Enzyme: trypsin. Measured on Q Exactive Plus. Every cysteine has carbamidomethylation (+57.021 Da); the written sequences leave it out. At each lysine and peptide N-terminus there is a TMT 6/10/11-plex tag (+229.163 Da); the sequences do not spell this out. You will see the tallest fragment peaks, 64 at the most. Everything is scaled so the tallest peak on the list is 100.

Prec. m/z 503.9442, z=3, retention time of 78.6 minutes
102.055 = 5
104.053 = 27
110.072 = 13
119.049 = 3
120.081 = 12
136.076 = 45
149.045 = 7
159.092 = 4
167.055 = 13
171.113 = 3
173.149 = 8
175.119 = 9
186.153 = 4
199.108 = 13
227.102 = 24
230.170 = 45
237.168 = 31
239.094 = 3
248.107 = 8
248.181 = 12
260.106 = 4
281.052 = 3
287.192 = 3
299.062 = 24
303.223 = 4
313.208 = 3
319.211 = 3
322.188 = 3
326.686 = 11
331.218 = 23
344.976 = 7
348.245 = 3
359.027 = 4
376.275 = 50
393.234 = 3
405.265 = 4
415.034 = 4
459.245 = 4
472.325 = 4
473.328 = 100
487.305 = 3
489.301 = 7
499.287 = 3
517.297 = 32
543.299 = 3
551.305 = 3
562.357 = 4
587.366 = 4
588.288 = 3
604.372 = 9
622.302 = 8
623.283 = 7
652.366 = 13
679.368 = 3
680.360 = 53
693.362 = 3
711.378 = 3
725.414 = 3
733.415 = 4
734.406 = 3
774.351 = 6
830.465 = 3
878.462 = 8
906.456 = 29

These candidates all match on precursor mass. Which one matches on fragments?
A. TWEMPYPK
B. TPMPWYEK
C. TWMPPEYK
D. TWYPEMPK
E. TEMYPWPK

Best fit: D
A count of matched b and y ions gives 5 for A, 2 for B, 3 for C, 10 for D and 4 for E.

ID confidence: firm
Fragment matches:
473.328 y2
680.360 b3
376.275 y1
136.076 imm. Y
230.170 cleaved tag
517.297 b2
237.168 y2^2
906.456 b5
104.053 imm. M
227.102 PE internal
331.218 b1
199.108 PE-CO internal
652.366 a3
604.372 y3
878.462 a5
489.301 a2
102.055 imm. E
159.092 imm. W
303.223 a1
733.415 y4
499.287 b2-H2O
830.465 y5